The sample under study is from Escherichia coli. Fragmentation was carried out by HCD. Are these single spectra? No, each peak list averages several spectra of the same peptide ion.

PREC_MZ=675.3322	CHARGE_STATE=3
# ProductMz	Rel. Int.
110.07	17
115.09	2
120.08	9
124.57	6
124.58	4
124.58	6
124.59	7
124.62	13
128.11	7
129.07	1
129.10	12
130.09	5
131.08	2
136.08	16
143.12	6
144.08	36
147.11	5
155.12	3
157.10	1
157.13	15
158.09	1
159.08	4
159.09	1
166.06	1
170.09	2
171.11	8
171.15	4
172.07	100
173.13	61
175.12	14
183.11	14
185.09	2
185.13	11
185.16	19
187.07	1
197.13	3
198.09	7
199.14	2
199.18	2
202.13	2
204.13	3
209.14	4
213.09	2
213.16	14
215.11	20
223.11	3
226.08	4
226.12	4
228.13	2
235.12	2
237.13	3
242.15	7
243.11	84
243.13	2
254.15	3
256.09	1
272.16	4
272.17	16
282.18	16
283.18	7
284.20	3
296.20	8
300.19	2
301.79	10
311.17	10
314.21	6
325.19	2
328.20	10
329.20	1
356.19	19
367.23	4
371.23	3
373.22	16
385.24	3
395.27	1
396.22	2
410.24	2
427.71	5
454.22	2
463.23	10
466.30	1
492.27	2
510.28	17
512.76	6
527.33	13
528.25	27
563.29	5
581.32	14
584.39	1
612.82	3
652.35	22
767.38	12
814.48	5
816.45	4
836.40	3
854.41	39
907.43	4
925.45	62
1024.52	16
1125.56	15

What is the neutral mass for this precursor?
From (m/z − 1.00728) × 3 we get 2022.975 Da.

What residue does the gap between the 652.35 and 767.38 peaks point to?
Here the gap is 115.03, a match for aspartate (D) with its residue mass of 115.03.

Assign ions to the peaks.
175.12 -> y_1; 272.17 -> y_2; 373.22 -> y_3; 510.28 -> y_4; 581.32 -> y_5; 652.35 -> y_6; 767.38 -> y_7; 854.41 -> y_8; 427.71 -> y_8++; 925.45 -> y_9; 463.23 -> y_9++; 1024.52 -> y_10; 512.76 -> y_10++; 1125.56 -> y_11; 563.29 -> y_11++; 612.82 -> y_12++; 158.09 -> y_1-NH3; 356.19 -> y_3-NH3; 492.27 -> y_4-H2O; 836.40 -> y_8-H2O; 907.43 -> y_9-H2O; 454.22 -> y_9-H2O++; 242.15 -> int(GAI); 254.15 -> int(TVA-H2O); 272.16 -> int(TVA); 282.18 -> int(VTV-H2O); 284.20 -> int(AIV); 296.20 -> int(IVT-H2O); 300.19 -> int(VTV); 314.21 -> int(IVT); 371.23 -> int(VTVA); 385.24 -> int(AIVT); 110.07 -> immonium H

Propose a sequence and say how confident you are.
H[Phospho]QRGGAIVTVASDAAHTPR
Confidence: very high

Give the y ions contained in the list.
y1, y2, y3, y4, y5, y6, y7, y8, y9, y10, y11 and y12.

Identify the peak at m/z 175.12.
m/z 175.12 corresponds to y_1, i.e. the last residue (R), charge 1+.